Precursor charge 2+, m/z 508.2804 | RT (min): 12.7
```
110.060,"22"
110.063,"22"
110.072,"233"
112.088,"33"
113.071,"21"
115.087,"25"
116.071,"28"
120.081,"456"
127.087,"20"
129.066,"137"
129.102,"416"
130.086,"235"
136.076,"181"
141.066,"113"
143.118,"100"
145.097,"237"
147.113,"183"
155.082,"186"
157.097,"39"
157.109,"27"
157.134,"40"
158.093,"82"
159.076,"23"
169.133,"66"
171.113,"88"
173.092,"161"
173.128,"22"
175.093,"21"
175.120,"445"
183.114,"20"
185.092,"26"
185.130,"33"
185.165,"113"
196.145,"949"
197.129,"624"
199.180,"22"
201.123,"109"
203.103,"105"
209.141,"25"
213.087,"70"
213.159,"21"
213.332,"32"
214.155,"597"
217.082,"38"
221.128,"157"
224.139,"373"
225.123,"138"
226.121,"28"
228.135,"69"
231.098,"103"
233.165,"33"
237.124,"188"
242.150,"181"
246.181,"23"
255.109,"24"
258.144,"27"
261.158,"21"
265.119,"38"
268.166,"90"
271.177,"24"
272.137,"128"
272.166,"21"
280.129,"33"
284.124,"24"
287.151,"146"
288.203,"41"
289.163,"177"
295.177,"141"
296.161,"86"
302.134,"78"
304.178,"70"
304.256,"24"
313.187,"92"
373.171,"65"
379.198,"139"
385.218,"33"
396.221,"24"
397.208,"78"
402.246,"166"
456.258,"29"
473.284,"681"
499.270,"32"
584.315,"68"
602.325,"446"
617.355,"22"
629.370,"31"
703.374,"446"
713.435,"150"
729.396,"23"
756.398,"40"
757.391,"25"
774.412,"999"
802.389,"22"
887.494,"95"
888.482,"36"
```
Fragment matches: 175.120: y1 | 289.163: y2 | 402.246: y3 | 473.284: y4 | 602.325: y5 | 703.374: y6 | 774.412: y7 | 887.494: y8 | 242.150: b2 | 313.187: b3 | 157.109: y1-H2O | 158.093: y1-NH3 | 272.137: y2-NH3 | 385.218: y3-NH3 | 456.258: y4-NH3 | 584.315: y5-H2O | 756.398: y7-H2O | 757.391: y7-NH3 | 379.198: y7-NH3^2 | 224.139: b2-H2O | 225.123: b2-NH3 | 295.177: b3-H2O | 296.161: b3-NH3 | 396.221: b4-H2O | 397.208: b4-NH3 | 214.155: a2 | 499.270: prec-H2O^2 | 145.097: internal AT-CO | 155.082: internal AT-H2O | 157.134: internal LA-CO | 173.092: internal AT | 185.130: internal LA | 203.103: internal TE-CO | 213.087: internal TE-H2O | 228.135: internal LN | 231.098: internal TE | 284.124: internal ATE-H2O | 302.134: internal ATE | 373.171: internal ATEA | 112.088: imm R-NH3
Peptide candidates:
1. QLATEALNR (secure)
PTMs: none; Elemental formula: C42H74N14O15; Bond coverage: 8 of 8; Precursor neutral mass: 1014.546 Da

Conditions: The sample was digested using trypsin. Instrument used: Q Exactive.